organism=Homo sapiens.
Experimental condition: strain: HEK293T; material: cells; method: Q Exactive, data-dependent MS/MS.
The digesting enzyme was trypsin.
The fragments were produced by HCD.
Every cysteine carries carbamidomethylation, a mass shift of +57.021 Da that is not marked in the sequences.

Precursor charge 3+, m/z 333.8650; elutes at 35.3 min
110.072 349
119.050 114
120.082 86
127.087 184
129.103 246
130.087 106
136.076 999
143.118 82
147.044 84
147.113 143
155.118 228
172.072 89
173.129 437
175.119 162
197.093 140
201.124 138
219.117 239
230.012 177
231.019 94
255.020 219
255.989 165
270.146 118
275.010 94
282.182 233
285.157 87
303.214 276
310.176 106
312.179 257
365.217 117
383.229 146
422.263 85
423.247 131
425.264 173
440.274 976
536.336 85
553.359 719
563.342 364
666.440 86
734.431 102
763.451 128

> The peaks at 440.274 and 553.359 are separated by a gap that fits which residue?
It works out to 113.085, which fits leucine or isoleucine (L/I) (residue mass 113.084).

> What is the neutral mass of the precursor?
Evaluating 3 × (m/z − 1.00728) gives 998.573 Da.

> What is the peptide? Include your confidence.
M[+15.9949]VSIIHRK
Reliability: high

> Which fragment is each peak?
440.274 y3, 553.359 y4, 110.072 immonium H, 303.214 y2, 129.103 y1-H2O, 219.117 a2, 383.229 b4-CH4SO, 147.113 y1, 423.247 y3-NH3, 270.146 b3-CH4SO, 130.087 y1-NH3, 666.440 y5, 422.263 y3-H2O, 536.336 y4-NH3

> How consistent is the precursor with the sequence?
Taking 333.8638 as the calculated m/z, the error equals +3.6 ppm.

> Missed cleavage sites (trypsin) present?
The peptide has 1, after R7.